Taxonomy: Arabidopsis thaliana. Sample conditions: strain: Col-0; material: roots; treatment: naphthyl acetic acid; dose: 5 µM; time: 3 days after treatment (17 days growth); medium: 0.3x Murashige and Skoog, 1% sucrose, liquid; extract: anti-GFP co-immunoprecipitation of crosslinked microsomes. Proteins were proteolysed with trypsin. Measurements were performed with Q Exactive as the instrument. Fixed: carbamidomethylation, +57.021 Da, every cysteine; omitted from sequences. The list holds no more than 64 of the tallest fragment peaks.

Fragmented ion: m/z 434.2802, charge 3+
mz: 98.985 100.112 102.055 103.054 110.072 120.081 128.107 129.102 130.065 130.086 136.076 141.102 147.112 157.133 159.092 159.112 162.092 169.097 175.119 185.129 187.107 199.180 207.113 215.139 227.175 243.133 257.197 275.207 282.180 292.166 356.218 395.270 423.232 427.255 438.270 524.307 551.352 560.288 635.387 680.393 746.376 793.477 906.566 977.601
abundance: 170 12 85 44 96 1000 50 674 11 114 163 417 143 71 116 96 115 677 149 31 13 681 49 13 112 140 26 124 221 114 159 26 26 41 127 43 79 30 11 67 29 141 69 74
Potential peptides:
1. LIPAILELYKK (prob. 99%)
PTMs: none
Theoretical neutral mass: 1299.8166 Da
Error: +1.7 ppm
Cleavages seen: 9 of 10
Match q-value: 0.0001
Residues the ladder does not order: none
Peak identities:
- 102.055: imm(E)
- 129.102: y_1-H2O
- 130.086: y_1-NH3
- 136.076: imm(Y)
- 147.112: y_1
- 199.180: a_2
- 227.175: b_2
- 257.197: y_2-H2O
- 275.207: y_2
- 282.180: int(IPA)
- 356.218: int(ILE)
- 427.255: int(AILE)
- 438.270: y_3
- 524.307: int(PAILE)
- 551.352: y_4
- 680.393: y_5
- 793.477: y_6
- 906.566: y_7
- 977.601: y_8